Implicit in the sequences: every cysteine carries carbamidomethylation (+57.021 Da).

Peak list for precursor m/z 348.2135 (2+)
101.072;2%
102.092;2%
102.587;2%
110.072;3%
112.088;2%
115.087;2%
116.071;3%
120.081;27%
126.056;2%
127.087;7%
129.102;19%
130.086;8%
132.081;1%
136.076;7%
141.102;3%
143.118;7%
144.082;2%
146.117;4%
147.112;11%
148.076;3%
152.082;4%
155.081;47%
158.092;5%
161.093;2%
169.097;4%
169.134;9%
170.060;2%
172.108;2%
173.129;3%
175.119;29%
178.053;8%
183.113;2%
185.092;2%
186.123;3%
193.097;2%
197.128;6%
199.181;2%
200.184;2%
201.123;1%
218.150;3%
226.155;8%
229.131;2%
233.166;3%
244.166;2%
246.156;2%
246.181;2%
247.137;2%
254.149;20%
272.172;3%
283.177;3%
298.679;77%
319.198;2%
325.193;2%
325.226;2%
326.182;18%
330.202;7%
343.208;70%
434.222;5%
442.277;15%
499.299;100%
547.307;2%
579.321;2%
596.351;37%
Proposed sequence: VPGVPAR - 99%
Molecular formula: C31H54N10O8
Intensity explained: 72%
Observed mass: 694.412 Da
Order taken from the database: none
Peaks accounted for: 499.299 (y5); 298.679 (y6²⁺); 343.208 (y3); 155.081 (internal PG); 596.351 (y6); 175.119 (y1); 254.149 (b3); 326.182 (y3-NH3); 442.277 (y4); 169.134 (a2); 226.155 (a3); 127.087 (internal PG-CO); 197.128 (b2); 158.092 (y1-NH3); 169.097 (internal PA); 141.102 (internal PA-CO); 112.088 (immonium R-NH3); 579.321 (y6-NH3); 246.156 (y2); 229.131 (y2-NH3)

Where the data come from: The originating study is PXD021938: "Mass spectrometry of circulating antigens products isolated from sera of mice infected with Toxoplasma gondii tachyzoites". The study looks for circulating Toxoplasma gondii antigens in the serum of mice with acute infection with the virulent RH strain. Serum taken 60 h after challenge was immunoprecipitated with anti-excretory-secretory antigen serum and the pulled-down proteins were identified by LC-MS/MS. The single run holds this one pull-down. Conditions of this sample: organism: Mus musculus infected with Toxoplasma gondii; material: serum; treatment: infection with T. gondii RH tachyzoites; time: 60 h post-infection; extract: immunoprecipitation with anti-ESA mouse serum, SDS-PAGE. The sample was digested using trypsin. For these measurements the instrument was Q Exactive HF.